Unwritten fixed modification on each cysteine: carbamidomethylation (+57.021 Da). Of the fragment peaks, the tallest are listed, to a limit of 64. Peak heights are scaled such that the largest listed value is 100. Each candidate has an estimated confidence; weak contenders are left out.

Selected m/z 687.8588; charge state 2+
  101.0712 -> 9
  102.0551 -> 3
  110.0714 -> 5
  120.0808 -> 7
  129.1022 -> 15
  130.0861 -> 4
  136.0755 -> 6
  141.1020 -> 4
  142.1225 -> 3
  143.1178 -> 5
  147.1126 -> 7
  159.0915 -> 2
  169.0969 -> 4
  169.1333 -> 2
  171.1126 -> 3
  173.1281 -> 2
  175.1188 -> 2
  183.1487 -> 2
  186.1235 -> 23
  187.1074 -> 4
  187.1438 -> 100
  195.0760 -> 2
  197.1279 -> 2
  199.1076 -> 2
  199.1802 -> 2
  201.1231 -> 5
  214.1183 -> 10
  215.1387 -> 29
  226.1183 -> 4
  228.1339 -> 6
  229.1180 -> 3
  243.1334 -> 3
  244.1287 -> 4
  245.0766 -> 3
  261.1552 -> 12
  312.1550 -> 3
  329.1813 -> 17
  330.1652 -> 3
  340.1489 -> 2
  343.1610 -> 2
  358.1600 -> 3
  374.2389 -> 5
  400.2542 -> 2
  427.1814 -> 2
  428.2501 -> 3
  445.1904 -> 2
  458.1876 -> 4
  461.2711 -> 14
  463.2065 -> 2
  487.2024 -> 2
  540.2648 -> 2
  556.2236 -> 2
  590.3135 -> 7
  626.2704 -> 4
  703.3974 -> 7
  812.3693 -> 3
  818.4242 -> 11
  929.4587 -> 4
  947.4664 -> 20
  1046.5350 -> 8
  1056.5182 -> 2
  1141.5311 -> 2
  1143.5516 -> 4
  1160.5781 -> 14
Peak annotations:
147.1126,y1 +K
261.1552,y2 +N
374.2389,y3 +L
461.2711,y4 +S
590.3135,y5 +E
703.3974,y6 +I
818.4242,y7 +D
947.4664,y8 +E
1046.5350,y9 +V
1160.5781,y10 +N
215.1387,b2 +TL
329.1813,b3 +N
428.2501,b4 +V
129.1022,y1-H2O
130.0861,y1-NH3
244.1287,y2-NH3
929.4587,y8-H2O
1143.5516,y10-NH3
197.1279,b2-H2O
312.1550,b3-NH3
540.2648,b5-NH3
187.1438,a2
400.2542,a4
173.1281,internal SL-CO
186.1235,internal NV-CO
201.1231,internal SL
214.1183,internal NV
228.1339,internal LN
229.1180,internal VE
243.1334,internal IE
245.0766,internal ED
330.1652,internal IES
340.1489,internal EDI-H2O
343.1610,internal NVE
358.1600,internal EDI
445.1904,internal DIES
458.1876,internal NVED
487.2024,internal EDIE
102.0551,immonium E
Assignment: TLNVEDIESLNK
Chance of being right: 99%
Modified residues: none
Formula: C58H99N15O23
Calculated monoisotopic mass: 1373.7038 Da
Mass error: -0.6 ppm
Explained intensity: 81%
Bond coverage: 10 of 11
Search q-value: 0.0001
From protein: Malonyl CoA-acyl carrier protein transacylase (Cthe_0935, A3DDZ0)
Organism: Acetivibrio thermocellus
Residues whose order the peaks leave open: T1-L2

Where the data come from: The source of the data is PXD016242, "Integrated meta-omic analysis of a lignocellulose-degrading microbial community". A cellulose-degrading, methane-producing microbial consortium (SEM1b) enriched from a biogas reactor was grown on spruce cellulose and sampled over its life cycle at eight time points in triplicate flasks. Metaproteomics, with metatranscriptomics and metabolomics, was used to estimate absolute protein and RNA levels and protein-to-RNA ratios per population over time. Sample conditions: organism: SEM1b microbial consortium (Ruminiclostridium thermocellum, Coprothermobacter proteolyticus, Methanothermobacter thermautotrophicus and others); material: cells from culture; medium: spruce cellulose medium; time: 13 h. Proteolysis was carried out with trypsin. The spectra come from Q Exactive, and fragmentation was by HCD.